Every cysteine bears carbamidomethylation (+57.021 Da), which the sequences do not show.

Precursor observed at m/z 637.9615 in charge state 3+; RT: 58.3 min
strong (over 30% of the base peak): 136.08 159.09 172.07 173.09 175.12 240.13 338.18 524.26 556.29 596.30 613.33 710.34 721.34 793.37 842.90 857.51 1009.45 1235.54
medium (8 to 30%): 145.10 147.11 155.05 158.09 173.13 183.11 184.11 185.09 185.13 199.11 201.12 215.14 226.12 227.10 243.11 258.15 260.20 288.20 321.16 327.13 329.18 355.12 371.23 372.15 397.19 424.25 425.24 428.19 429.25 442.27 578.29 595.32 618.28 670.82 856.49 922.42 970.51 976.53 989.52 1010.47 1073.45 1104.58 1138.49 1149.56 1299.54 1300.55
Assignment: GNAEKIPESEM[Oxidation]WWYR, 99%
PTMs: oxidation on M11
Molecular formula: C86H122N22O26S
Theoretical neutral mass: 1910.8621 Da
Backbone bonds with an ion: 9 of 14
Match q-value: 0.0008
From protein: Uncharacterized protein (DPMN_108189, A0A9D4QKP6)
Residues: 554-568
Neutral mass: 1910.863 Da
Stretches of unproven order: G1-N2, K5-I6, P7-E8, S9-M11
Fragment assignments:
ion	m/z
y4	710.34
imm W	159.09
y1	175.12
y3	524.26
b2	172.07
y2	338.18
imm Y	136.08
y9-CH4SO	1235.54
b6	613.33
int(EK-H2O)	240.13
b6-NH3	596.30
y7-CH4SO	1009.45
b2-NH3	155.05
y9 13C	1300.55
int(PE)	227.10
y9	1299.54
int(AEKI)	442.27
b4-NH3	355.12
int(PE-CO)	199.11
y2-NH3	321.16
y8-CH4SO	1138.49
int(EK)	258.15
int(EKI)	371.23
b6-H2O	595.32
y1-NH3	158.09
b4	372.15
y6-CH4SO	922.42
int(AEK)	329.18
b3	243.11
y7	1073.45

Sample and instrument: Species of origin: Dreissena polymorpha. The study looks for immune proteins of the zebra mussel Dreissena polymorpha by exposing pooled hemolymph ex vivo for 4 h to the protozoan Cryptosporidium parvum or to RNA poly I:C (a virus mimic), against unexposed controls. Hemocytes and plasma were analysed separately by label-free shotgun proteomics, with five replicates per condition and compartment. The digestion used trypsin. Instrument: Q Exactive HF.